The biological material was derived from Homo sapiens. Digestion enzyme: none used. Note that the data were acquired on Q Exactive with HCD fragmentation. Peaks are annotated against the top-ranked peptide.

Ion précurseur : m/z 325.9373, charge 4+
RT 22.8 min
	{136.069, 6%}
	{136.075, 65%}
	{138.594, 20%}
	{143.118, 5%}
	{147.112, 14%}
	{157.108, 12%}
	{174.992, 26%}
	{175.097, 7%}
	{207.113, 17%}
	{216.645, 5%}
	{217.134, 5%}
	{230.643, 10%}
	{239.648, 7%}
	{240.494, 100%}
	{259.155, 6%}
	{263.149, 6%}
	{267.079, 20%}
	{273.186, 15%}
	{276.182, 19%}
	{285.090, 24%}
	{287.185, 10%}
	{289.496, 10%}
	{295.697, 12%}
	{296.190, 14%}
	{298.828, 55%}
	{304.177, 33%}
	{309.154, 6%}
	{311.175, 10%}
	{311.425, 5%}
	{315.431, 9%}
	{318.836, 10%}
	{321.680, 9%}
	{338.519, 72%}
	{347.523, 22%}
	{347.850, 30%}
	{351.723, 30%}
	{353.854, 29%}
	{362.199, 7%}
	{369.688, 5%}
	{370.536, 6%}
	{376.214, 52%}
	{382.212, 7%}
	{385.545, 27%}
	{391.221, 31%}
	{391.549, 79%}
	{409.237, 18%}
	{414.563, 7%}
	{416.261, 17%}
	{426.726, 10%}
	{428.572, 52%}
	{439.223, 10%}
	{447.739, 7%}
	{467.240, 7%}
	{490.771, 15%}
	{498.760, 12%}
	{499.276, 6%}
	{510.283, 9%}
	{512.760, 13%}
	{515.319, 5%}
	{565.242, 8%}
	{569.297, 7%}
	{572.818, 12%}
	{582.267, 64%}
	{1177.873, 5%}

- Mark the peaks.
  240.49: y(5)+++; 136.08: immonium Y; 582.27: b(4)+; 298.83: b(6)+++; 304.18: b(2)+; 351.72: y(5)-NH3++; 347.85: b(7)+++; 385.55: b(8)+++; 276.18: a(2)+; 409.24: y(6)-NH3++; 490.77: y(7)-NH3++; 147.11: y(1)+; 512.76: b(7)-NH3++; 572.82: y(8)++; 439.22: b(6)-NH3++; 321.68: precursor-NH3++++; 565.24: b(4)-NH3+; 382.21: y(8)+++; 447.74: b(6)++; 569.30: b(8)-NH3++; 467.24: b(3)+; 369.69: b(5)++

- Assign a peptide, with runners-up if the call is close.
  #1 RFYDRRFLK, probability 99%